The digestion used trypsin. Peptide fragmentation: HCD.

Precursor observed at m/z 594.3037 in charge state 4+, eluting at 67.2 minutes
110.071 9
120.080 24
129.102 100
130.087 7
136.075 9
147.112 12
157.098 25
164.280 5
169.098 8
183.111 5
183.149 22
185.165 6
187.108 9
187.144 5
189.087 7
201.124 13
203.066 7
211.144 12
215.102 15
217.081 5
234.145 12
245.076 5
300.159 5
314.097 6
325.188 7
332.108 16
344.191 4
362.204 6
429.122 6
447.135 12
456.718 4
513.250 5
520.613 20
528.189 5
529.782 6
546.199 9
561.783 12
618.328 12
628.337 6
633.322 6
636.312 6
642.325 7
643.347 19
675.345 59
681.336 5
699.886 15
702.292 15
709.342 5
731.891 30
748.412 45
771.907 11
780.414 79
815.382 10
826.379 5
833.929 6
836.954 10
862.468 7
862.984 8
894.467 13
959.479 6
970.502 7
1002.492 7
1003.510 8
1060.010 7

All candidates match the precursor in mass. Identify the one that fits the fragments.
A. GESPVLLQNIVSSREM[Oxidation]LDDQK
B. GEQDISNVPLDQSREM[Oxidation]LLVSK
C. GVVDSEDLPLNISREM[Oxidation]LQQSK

Answer: C
How many b and y ions does each candidate match? 1 for A, 2 for B and 16 for C.

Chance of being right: 99%
Marked peaks: 129.10 = a2, 130.09 = y1-NH3, 147.11 = y1, 157.10 = b2, 183.11 = int(IS-H2O), 183.15 = int(LP-CO), 187.11 = int(VD-CO), 189.09 = int(SE-CO), 201.12 = int(IS), 203.07 = int(DS), 211.14 = int(LP), 215.10 = int(VD), 217.08 = int(SE), 234.15 = y2, 245.08 = int(ED), 314.10 = int(DSE-H2O), 325.19 = int(PLN), 332.11 = int(DSE), 344.19 = y3-H2O, 362.20 = y3, 447.14 = int(DSED), 520.61 = y13+++, 529.78 = y9-CH4SO++, 561.78 = y9++, 618.33 = y10++, 643.35 = y11-CH4SO++, 675.35 = y11++, 699.89 = y12-CH4SO++, 702.29 = b7, 731.89 = y12++, 748.41 = y13-CH4SO++, 771.91 = y13-NH3++, 780.41 = y13++, 815.38 = b8, 836.95 = y14++, 862.47 = y15-CH4SO++, 894.47 = y15++, 970.50 = y17-CH4SO++, 1002.49 = y17++, 1060.01 = y18++